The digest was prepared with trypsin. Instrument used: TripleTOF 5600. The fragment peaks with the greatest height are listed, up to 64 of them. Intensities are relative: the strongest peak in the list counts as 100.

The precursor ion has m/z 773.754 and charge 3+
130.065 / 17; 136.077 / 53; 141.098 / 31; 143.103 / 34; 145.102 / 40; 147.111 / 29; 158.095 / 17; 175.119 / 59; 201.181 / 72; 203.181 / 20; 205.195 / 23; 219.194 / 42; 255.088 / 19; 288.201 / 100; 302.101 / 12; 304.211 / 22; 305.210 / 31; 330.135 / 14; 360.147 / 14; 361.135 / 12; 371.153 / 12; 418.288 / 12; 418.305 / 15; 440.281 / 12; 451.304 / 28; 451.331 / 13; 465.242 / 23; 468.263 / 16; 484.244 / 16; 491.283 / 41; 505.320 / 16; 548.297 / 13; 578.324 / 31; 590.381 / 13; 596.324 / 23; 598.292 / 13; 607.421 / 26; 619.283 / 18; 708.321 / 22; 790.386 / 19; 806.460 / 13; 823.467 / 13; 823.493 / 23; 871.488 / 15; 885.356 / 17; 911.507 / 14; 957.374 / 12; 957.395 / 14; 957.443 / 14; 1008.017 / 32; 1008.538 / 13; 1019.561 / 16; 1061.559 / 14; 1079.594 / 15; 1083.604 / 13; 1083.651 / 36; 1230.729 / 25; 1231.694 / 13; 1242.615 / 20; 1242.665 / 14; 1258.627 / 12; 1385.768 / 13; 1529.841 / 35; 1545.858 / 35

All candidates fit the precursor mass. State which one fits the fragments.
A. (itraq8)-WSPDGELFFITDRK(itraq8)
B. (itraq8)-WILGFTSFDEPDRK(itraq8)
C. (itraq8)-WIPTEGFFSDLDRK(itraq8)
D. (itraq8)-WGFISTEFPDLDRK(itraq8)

Answer: A
The b and y ions that match come to 9 for A, 3 for B, 3 for C and 3 for D.

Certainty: 99%
What each peak is: 304.211 y2++ | 305.210 whole tag | 491.283 b1 | 578.324 b2 | 590.381 y2-NH3 | 607.421 y2 | 806.460 y4-NH3 | 823.493 y4 | 871.488 y12++ | 1083.651 y6 | 1230.729 y7 | 1529.841 y10